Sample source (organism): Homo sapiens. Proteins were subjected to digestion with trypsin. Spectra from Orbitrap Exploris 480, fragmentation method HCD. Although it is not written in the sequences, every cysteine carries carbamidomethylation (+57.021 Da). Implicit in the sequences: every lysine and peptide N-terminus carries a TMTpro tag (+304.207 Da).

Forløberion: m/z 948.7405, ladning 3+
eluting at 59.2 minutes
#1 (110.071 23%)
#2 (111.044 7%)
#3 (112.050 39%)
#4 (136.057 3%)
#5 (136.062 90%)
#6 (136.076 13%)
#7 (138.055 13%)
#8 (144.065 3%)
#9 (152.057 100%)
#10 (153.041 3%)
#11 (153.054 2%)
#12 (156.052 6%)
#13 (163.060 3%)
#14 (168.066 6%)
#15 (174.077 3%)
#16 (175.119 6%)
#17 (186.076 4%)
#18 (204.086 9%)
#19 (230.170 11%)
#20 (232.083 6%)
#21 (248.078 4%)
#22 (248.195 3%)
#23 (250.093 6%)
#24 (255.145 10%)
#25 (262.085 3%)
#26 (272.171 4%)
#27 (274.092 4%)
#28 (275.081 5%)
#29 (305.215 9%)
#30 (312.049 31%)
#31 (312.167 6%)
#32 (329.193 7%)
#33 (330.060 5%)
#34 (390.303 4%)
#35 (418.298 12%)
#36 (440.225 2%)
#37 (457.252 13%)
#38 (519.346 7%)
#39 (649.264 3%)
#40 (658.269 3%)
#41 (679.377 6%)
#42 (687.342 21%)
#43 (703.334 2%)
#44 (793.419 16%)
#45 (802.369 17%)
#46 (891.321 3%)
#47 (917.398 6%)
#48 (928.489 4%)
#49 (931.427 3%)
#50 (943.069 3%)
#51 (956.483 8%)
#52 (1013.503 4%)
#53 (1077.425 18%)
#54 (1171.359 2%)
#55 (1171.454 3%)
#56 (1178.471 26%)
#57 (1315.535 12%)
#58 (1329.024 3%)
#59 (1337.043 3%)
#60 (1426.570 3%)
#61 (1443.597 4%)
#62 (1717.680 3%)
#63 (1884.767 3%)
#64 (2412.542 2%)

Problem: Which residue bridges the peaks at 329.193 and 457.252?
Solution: Delta = 128.059; match: glutamine (Q) (residue mass 128.059).

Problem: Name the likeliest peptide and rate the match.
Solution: LTCNYGNGGCQHTCDDTEQGPR
Confidence: 99%
Other candidates: none

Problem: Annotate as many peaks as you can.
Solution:
1178.47 → y10+
110.07 → immonium H
687.34 → y6+
1077.43 → y9+
802.37 → y7+
793.42 → b4+
136.08 → immonium Y
457.25 → y4+
418.30 → b1+
1315.54 → y11+
255.15 → y2-NH3+
305.22 → intact tag
956.48 → b5+
519.35 → b2+
329.19 → y3+
679.38 → b3+
917.40 → y8+
175.12 → y1+
312.17 → y3-NH3+
275.08 → internal GGC
1013.50 → b6+
390.30 → a1+
272.17 → y2+
928.49 → a5+
1443.60 → y12+
1426.57 → y12-NH3+
943.07 → p-NH3+++
658.27 → y11++
649.26 → y11-H2O++
440.23 → y4-NH3+

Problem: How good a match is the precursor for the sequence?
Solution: With a calculated m/z of 948.7400, the error comes to +0.5 ppm.